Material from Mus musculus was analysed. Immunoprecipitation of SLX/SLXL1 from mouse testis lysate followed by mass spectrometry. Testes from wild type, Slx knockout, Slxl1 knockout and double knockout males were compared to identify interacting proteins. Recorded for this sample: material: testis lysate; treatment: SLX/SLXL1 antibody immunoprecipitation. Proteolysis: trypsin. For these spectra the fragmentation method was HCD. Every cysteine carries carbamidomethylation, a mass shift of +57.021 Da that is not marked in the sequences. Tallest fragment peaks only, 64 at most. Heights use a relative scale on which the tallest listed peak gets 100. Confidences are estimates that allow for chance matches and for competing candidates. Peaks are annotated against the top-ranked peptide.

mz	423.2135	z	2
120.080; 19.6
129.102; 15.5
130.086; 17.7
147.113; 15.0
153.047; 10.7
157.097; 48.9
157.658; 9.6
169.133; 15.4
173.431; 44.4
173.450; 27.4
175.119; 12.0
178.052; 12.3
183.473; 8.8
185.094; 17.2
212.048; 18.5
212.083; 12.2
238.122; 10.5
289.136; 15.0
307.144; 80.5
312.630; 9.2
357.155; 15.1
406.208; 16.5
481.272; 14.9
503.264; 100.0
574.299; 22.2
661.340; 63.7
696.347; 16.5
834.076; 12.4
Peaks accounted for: y1-H2O = 129.102 | y1-NH3 = 130.086 | y1 = 147.113 | a2 = 157.097 | b2 = 185.094 | y2 = 307.144 | y3 = 406.208 | y4 = 503.264 | y5 = 574.299 | y6 = 661.340
Leading candidate: SPSAPVCK - very strong, 99%
Chemical formula: C35H60N10O12S
Precursor error: +1.4 ppm
Explained intensity: 58%
Protein's organism: Mus musculus